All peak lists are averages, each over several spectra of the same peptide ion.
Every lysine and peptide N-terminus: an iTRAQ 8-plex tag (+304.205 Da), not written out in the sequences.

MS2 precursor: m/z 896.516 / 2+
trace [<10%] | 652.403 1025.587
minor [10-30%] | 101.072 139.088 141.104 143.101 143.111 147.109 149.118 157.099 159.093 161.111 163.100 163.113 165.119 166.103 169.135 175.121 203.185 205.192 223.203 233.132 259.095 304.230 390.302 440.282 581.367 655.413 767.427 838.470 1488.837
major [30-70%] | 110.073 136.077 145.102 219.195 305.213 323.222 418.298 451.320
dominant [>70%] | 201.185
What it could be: {"LYADAWLGFK": 0.99}
Formula: C73[13C]14H130N18[15N]2O20 | Theoretical neutral mass: 1791.0181 Da | Matched intensity: 31% | Cleavages seen: 7 of 9 | Protein: PFL-like enzyme TdcE (tdcE, P42632) | Taxon: Escherichia coli
Annotated peaks: 451.32: y1, 655.41: y3, 418.30: b1, 581.37: b2, 652.40: b3, 767.43: b4, 838.47: b5, 390.30: a1, 136.08: immonium Y, 159.09: immonium W, 305.21: intact tag

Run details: Taxonomy: Escherichia coli. Precursors were fragmented using HCD.